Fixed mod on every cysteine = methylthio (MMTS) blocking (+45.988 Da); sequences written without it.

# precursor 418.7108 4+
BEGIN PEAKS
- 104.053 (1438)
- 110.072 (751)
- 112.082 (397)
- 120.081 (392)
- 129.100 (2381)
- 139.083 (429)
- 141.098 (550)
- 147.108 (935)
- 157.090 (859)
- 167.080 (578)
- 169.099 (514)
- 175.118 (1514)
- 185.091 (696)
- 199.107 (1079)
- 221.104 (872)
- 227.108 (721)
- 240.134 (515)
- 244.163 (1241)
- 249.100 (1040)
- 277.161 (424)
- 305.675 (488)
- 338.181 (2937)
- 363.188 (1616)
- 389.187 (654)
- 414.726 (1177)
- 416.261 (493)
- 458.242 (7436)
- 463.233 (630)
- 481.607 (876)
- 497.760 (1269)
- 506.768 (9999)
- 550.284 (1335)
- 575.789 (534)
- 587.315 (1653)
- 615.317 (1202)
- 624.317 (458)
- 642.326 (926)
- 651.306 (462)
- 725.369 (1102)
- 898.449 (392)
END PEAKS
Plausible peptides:
1. MKEPSSPSGRPQSQR	0.99
Mods: none; Chemical formula: C67H114N24O24S; Monoisotopic mass: 1670.8159 Da; Bond coverage: 7 of 14; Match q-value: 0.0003; Source protein: Coiled-coil-helix-coiled-coil-helix domain containing 3 (CHCHD3, A0A8V0XGC0); Taxon: Gallus gallus; Precursor neutral mass: 1670.814 Da
Matched peaks:
104.053,immonium M
167.080,internal PS-H2O
175.118,y1
185.091,internal PS
338.181,y9+++
389.187,b3
414.726,y7++
458.242,y8++
497.760,y9-H2O++
506.768,y9++
550.284,y10++
615.317,y5
642.326,y12++
898.449,y8-NH3

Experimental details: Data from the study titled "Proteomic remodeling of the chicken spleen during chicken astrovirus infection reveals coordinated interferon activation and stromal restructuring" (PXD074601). Sample organism: Gallus gallus. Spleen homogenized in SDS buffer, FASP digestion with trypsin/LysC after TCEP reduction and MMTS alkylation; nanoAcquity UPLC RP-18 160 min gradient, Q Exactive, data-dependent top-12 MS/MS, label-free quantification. Enzyme used for proteolysis: trypsin. The mass spectrometer was Q Exactive.